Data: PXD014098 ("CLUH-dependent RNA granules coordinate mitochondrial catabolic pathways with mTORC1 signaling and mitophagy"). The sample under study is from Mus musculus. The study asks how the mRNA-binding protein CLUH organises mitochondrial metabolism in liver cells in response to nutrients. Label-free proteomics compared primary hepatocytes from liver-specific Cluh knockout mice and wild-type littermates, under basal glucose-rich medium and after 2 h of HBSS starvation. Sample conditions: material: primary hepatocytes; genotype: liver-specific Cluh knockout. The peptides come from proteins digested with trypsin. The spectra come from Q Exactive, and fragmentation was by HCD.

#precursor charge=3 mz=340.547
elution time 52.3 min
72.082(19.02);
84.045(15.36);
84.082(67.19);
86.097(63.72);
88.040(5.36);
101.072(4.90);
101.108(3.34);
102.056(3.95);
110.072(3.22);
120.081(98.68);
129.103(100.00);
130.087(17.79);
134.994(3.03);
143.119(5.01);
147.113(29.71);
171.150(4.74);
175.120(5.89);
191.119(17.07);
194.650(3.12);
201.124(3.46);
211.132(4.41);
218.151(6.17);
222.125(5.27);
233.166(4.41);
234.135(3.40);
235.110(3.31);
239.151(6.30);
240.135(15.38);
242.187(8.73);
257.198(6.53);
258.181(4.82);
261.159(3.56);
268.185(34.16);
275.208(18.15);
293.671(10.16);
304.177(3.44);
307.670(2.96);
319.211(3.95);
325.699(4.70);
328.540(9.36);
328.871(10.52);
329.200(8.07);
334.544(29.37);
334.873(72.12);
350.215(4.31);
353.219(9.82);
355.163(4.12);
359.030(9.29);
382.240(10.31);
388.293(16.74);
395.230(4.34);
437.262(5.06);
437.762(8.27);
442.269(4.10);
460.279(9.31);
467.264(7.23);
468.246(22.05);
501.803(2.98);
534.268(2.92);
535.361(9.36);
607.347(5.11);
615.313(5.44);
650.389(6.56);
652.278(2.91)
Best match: QKLDFLKK (near certain, 99%)
Molecular formula: C48H82N12O12 | Calculated monoisotopic mass: 1018.6175 Da | Explained intensity: 79% | Protein: Transmembrane 9 superfamily member 2 (Tm9sf2, P58021) | Protein positions: 136-143
Assigned peaks: 147.113 y1, 275.208 y2, 388.293 y3, 194.650 y3++, 535.361 y4, 268.185 y4++, 650.389 y5, 325.699 y5++, 382.240 y6++, 437.262 b7++, 129.103 y1-H2O, 130.087 y1-NH3, 257.198 y2-H2O, 258.181 y2-NH3, 239.151 b2-H2O, 240.135 b2-NH3, 353.219 b3-NH3, 467.264 b4-H2O, 468.246 b4-NH3, 234.135 b4-H2O++, 615.313 b5-NH3, 307.670 b5-H2O++, 101.072 a1, 334.544 precursor-H2O+++, 334.873 precursor-NH3+++, 233.166 int FL-CO, 242.187 int KL, 261.159 int FL, 84.045 imm(Q-NH3), 84.082 imm(K-NH3), 86.097 imm(L/I), 88.040 imm(D), 101.108 imm(K), 120.081 imm(F)